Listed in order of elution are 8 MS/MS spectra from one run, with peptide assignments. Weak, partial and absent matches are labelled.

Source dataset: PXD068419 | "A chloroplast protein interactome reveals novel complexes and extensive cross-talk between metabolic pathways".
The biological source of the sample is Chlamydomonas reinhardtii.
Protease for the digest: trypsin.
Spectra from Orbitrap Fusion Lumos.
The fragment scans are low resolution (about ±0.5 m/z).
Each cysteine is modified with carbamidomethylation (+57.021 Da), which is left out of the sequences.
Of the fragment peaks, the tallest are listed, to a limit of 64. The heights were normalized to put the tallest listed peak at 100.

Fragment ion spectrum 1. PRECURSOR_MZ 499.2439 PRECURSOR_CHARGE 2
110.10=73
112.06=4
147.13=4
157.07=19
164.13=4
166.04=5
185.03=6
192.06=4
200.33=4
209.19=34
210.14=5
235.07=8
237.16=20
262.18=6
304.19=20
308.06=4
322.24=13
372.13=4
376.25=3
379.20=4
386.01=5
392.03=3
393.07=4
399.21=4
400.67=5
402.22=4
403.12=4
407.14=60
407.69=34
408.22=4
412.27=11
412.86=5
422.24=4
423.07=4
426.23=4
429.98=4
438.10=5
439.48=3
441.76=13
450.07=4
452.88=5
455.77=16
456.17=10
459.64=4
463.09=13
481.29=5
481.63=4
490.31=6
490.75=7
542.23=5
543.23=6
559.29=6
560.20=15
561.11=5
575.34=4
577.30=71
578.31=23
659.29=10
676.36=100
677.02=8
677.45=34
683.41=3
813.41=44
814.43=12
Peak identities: y2 (262.18) | y3 (376.25) | y5 (577.30) | y6 (676.36) | y7 (813.41) | y7++ (407.14) | y8++ (455.77) | b2 (185.03) | b3 (322.24) | b8++ (412.27) | y5-H2O (559.29) | y5-NH3 (560.20) | y6-NH3 (659.29) | b3-H2O (304.19) | a2 or y1-H2O (157.07) | imm. H (110.10) | y5-NH3 iso1 (561.11) | y5 iso1 (578.31) | y7 iso1 (814.43)
Best match: SPHVNSNSR
Match confidence: almost certain
Elemental formula: C39H64N16O15
Source protein: Small ribosomal subunit protein uS10 domain-containing protein (CHLRE_03g195650v5, A8IWQ1)
Organism: Chlamydomonas reinhardtii

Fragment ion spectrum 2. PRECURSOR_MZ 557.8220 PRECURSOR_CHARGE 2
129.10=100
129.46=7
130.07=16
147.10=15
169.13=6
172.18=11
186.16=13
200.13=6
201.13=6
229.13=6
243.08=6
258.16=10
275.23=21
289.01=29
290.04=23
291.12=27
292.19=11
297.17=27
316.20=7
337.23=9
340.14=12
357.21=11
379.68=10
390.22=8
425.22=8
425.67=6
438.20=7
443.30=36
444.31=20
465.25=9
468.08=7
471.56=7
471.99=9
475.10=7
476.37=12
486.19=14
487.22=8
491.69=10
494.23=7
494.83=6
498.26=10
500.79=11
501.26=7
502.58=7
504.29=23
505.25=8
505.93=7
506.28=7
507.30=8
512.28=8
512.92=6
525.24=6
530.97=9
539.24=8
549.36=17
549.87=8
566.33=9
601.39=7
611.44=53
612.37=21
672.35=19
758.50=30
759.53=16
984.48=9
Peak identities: y1 (147.10) | y2 (275.23) | y4 (443.30) | y6 (611.44) | y7 (758.50) | y7++ (379.68) | y10++ (500.79) | b2 (172.18) | b3 (229.13) | b4 (357.21) | b5 (504.29) | b6 (601.39) | b7 (672.35) | y1-H2O (129.10) | y4-H2O (425.22) | b4-NH3 (340.14) | b5-H2O (486.19) | a3 (201.13) | y2-NH3 or y5++ (258.16) | b5 iso1 (505.25) | y6 iso1 (612.37) | y7 iso1 (759.53)
Best match: NGGKFPAPAKK
Match confidence: almost certain
Elemental formula: C51H83N15O13
Source protein: Uncharacterized protein (CHLRE_01g011000v5, A8HP90)
Organism: Chlamydomonas reinhardtii

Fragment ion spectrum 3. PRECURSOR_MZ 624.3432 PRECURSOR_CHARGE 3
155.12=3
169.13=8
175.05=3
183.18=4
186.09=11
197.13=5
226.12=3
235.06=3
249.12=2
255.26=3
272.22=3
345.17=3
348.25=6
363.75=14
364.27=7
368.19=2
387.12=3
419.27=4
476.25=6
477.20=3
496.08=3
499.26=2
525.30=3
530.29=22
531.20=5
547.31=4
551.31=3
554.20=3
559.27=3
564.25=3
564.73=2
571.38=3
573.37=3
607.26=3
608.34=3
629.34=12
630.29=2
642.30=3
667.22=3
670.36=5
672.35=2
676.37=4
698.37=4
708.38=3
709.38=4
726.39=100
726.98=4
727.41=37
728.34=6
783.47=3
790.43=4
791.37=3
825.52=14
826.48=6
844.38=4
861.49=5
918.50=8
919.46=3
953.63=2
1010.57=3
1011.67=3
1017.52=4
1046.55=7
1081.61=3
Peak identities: y1 (175.05) | y2 (272.22) | y5 (530.29) | y6 (629.34) | y7 (726.39) | y7++ (363.75) | y8 (825.52) | y9 (953.63) | y10 (1010.57) | y11 (1081.61) | y14++ (698.37) | b4 (476.25) | b5 (547.31) | b6 (676.37) | b7 (790.43) | b8 (861.49) | b9 (918.50) | b10 (1046.55) | b11++ (573.37) | y3-H2O (368.19) | y7-H2O (708.38) | y7-NH3 (709.38) | b3-H2O (345.17) | y5 iso1 (531.20) | y6 iso1 (630.29) | y8 iso1 (826.48) | b9 iso1 (919.46)
Best match: KAYLAENAGKVPVGSNPR
Match confidence: almost certain
Elemental formula: C82H135N25O25
Source protein: Large ribosomal subunit protein bL28c (CHLRE_06g265800v5, A8HWS8)
Organism: Chlamydomonas reinhardtii

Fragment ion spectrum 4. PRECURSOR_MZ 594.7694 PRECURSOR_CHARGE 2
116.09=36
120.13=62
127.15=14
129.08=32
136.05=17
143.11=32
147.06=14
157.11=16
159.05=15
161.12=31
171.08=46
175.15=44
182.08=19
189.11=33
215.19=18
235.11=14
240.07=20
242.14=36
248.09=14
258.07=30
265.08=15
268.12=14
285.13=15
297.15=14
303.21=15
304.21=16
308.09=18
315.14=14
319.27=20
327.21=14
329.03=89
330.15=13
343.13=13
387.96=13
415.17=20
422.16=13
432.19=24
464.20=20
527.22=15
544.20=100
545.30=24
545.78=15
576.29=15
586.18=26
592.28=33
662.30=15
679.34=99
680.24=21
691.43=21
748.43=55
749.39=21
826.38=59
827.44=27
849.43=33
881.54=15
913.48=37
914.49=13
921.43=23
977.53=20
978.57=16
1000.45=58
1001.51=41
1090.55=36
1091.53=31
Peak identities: -
Best match: no peptide assigned

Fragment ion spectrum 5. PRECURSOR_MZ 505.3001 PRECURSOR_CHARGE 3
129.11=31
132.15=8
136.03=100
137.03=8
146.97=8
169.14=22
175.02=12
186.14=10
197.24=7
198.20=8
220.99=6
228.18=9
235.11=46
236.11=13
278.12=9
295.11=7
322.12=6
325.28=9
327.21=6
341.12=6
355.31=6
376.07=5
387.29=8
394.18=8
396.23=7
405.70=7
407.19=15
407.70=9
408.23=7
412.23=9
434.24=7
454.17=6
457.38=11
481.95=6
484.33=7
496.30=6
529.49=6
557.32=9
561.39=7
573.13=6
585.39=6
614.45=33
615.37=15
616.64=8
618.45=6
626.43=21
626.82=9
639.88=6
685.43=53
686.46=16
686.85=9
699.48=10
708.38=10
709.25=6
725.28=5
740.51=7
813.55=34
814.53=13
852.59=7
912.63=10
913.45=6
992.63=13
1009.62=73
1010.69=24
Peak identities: y1 (175.02) | y3 (387.29) | y5 (557.32) | y6 (614.45) | y7 (685.43) | y8 (813.55) | y8++ (407.19) | y9 (912.63) | y10 (1009.62) | y13++ (626.43) | y14++ (708.38) | y10-NH3 (992.63) | a2 (235.11) | imm. Y (136.03) | y6 iso1 (615.37) | y7 iso1 (686.46) | y8 iso1 (814.53) | y9 iso1 (913.45) | y10 iso1 (1010.69)
Best match: VYGGQPVKAGGIIVR
Match confidence: almost certain
Elemental formula: C69H116N20O18
Source protein: Uncharacterized protein (CHLRE_06g300800v5, A8INR7)
Organism: Chlamydomonas reinhardtii

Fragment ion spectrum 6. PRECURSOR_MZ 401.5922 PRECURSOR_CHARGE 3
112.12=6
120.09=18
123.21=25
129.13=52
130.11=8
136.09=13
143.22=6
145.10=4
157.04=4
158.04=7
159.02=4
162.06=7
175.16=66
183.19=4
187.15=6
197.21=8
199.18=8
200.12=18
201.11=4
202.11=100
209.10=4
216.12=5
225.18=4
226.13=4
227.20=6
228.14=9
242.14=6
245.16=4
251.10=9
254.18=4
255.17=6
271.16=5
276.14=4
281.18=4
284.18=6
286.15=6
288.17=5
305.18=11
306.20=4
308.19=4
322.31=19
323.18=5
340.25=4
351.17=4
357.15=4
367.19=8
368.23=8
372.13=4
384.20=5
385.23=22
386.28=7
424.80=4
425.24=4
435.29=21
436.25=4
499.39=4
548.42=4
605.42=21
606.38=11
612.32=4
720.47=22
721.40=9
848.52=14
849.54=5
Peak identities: y1 (175.16) | y2 (322.31) | y3 (435.29) | y4 (548.42) | y5 (605.42) | y6 (720.47) | y7 (848.52) | y7++ (424.80) | b7++ (385.23) | y2-NH3 (305.18) | b2-NH3 (225.18) | imm. F (120.09) | y3 iso1 (436.25) | y5 iso1 (606.38) | y6 iso1 (721.40) | y7 iso1 (849.54)
Best match: KLIKDGLIFR
Match confidence: almost certain
Elemental formula: C57H99N15O13
Source protein: Ribosomal protein L19 (CHLRE_02g075700v5, A8IA18)
Organism: Chlamydomonas reinhardtii

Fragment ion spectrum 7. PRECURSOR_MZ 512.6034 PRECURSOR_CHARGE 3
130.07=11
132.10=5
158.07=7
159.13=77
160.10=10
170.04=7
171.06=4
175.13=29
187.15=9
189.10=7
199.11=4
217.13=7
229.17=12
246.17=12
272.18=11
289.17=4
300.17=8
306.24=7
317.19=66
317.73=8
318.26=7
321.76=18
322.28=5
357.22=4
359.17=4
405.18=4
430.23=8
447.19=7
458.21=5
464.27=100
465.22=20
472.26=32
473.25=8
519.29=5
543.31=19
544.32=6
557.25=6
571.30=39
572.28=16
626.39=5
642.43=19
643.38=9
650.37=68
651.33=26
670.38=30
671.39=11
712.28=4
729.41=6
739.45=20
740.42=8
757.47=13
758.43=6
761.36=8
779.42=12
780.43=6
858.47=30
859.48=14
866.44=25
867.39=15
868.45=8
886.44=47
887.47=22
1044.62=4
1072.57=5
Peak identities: y1 (175.13) | y2 (246.17) | y3 (317.19) | y4 (464.27) | y5 (650.37) | y6 (779.42) | y7 (866.44) | b3 (357.22) | b4 (472.26) | b5 (571.30) | b6 (670.38) | b7 (757.47) | b8 (886.44) | b9 (1072.57) | y1-NH3 (158.07) | y2-NH3 (229.17) | y3-NH3 (300.17) | y4-NH3 (447.19) | y6-H2O (761.36) | b7-H2O (739.45) | a5 (543.31) | imm. W (159.13) | y4 iso1 (465.22) | b4 iso1 (473.25) | b5 iso1 (572.28) | y5 iso1 (651.33) | b6 iso1 (671.39) | b7 iso1 (758.43) | y6 iso1 (780.43) | y7 iso1 (867.39) | b8 iso1 (887.47)
Best match: LSRDVVSEWFAAR
Match confidence: almost certain
Elemental formula: C69H106N20O20
Source protein: Ocp3 (OCP3, B0F9V8)
Organism: Chlamydomonas reinhardtii

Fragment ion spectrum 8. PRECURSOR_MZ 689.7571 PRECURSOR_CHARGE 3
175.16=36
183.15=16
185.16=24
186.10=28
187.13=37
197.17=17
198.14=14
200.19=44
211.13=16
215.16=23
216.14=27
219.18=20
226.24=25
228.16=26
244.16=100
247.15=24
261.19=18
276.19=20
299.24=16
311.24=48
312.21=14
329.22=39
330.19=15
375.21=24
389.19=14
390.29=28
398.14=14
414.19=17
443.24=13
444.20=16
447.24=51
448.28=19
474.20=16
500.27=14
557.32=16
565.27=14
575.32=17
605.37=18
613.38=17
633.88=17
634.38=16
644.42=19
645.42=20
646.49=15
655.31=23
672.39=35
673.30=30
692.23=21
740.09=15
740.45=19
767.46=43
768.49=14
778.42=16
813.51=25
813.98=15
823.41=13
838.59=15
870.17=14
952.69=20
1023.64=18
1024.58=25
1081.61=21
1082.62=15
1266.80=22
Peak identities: y2 (244.16) | y4 (444.20) | y5 (557.32) | y7 (767.46) | y10 (1081.61) | y11++ (605.37) | y12 (1266.80) | y12++ (633.88) | y14++ (740.45) | y15++ (813.51) | y16++ (870.17) | b2 (215.16) | b3 (329.22) | b2-H2O (197.17) | b3-H2O (311.24) | a2 (187.13) | y7 iso1 (768.49) | y10 iso1 (1082.62)
Best match: LTNIFVIGKEGKPLISLPK
Match confidence: almost certain
Elemental formula: C98H167N23O25
Source protein: 40S ribosomal protein S4 (CHLRE_06g308250v5, A8IMP6)
Organism: Chlamydomonas reinhardtii